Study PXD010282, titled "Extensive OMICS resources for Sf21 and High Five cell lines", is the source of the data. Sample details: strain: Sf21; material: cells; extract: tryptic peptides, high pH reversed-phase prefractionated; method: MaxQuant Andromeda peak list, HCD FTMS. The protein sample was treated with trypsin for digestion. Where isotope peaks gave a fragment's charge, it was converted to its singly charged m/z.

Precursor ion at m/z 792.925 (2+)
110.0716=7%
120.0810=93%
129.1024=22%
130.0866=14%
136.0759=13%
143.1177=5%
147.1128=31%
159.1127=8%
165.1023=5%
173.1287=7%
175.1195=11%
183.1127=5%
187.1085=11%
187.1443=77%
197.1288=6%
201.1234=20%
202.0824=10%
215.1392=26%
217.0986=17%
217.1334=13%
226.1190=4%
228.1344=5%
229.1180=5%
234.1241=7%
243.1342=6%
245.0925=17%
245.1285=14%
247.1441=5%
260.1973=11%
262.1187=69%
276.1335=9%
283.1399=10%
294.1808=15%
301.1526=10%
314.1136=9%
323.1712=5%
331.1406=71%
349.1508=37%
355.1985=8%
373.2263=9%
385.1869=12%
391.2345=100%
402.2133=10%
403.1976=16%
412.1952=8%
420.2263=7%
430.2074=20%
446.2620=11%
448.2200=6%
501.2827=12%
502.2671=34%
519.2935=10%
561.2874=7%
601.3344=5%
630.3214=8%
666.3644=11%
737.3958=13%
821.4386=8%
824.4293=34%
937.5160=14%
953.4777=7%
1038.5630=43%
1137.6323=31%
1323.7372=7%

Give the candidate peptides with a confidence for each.
FNSVVTLSAFQPFK
Confidence: near certain, 99%

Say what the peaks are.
{"391.2345": "y3", "120.0810": "immonium F", "187.1443": "int. TL-CO", "331.1406": "b3-H2O", "262.1187": "b2", "1038.5630": "y9", "349.1508": "b3", "824.4293": "y7", "502.2671": "y4-NH3", "147.1128": "y1", "1137.6323": "y10", "215.1392": "int. TL", "129.1024": "y1-H2O", "201.1234": "int. VT", "430.2074": "b4-H2O", "245.0925": "b2-NH3", "294.1808": "y2", "130.0866": "y1-NH3", "937.5160": "y8", "245.1285": "int. PF", "217.1334": "int. PF-CO", "737.3958": "y6", "501.2827": "y4-H2O", "187.1085": "int. SV", "666.3644": "y5", "301.1526": "int. NSV", "283.1399": "int. NSV-H2O", "202.0824": "int. NS", "519.2935": "y4", "276.1335": "int. FQ", "373.2263": "y3-H2O", "159.1127": "int. SV-CO", "630.3214": "b6-H2O", "234.1241": "a2", "1323.7372": "y12", "420.2263": "a4", "173.1287": "int. VT-CO", "197.1288": "int. TL-H2O", "448.2200": "b4", "183.1127": "int. VT-H2O", "226.1190": "int. QP"}

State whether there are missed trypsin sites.
None.

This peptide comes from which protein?
Nucleolar protein 56 (LOC118270631, A0A9R0D6V7, Spodoptera frugiperda), residues 42 to 55; number of other genes with the same peptide: 1.

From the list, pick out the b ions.
b2, b3 and b4.